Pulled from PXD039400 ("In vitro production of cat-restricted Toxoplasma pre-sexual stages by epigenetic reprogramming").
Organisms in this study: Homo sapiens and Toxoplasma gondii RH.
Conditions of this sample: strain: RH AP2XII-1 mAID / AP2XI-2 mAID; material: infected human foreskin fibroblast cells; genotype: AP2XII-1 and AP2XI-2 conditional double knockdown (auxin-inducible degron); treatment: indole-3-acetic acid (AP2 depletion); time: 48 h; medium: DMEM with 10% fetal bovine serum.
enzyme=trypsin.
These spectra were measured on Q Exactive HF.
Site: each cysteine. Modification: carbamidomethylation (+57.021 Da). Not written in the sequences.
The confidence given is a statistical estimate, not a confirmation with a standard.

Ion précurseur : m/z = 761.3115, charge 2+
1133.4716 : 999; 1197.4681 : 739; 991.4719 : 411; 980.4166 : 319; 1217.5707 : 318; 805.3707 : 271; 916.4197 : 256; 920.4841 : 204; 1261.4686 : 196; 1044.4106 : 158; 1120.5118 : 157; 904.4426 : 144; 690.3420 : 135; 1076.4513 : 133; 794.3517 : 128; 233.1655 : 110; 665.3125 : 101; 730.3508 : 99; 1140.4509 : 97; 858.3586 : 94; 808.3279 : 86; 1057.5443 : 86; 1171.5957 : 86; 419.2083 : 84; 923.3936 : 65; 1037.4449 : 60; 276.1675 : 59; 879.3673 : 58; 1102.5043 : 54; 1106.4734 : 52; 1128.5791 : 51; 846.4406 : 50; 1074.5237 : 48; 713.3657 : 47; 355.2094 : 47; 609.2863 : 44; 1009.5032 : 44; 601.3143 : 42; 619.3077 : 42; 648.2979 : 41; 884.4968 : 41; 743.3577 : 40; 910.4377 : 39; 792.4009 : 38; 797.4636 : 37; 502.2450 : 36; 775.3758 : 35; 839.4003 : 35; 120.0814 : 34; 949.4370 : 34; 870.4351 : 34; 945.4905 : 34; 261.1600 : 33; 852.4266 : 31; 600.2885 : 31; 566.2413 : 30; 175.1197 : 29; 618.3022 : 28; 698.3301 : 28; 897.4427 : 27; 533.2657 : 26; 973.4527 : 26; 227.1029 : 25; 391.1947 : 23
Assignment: FIGCGEEYM(+15.99)PM(+15.99)R
How sure: very likely
Runners-up: none in contention
Modified residues: oxidation on M9 and oxidation on M11
Theoretical neutral mass: 1520.6098 Da
Mass error: -0.9 ppm
Matched intensity: 33%
Protein: GAP40 (BN1205_001980, B9PRA3)
Identified fragments: 175.1197 (y1+ +R), 419.2083 (y3+ +PM(+15.99)), 566.2413 (y4+ +M(+15.99)), 858.3586 (y6+ +EY), 1044.4106 (y8+ +GE), 1261.4686 (y10+ +GC), 261.1600 (b2+ +FI), 355.2094 (y3-CH4SO+), 502.2450 (y4-CH4SO+), 665.3125 (y5-CH4SO+), 794.3517 (y6-CH4SO+), 923.3936 (y7-CH4SO+), 980.4166 (y8-CH4SO+), 1140.4509 (y9-CH4SO+), 1197.4681 (y10-CH4SO+), 233.1655 (a2+), 120.0814 (F immonium)
Likely interfering peptide: TSDPESVDALDDTR, 2+, precursor 760.84. Ions: 276.1675 (y2+), 391.1947 (y3+), 619.3077 (y5+), 690.3420 (y6+), 805.3707 (y7+), 904.4426 (y8+), 991.4719 (y9+), 1120.5118 (y10+), 1217.5707 (y11+)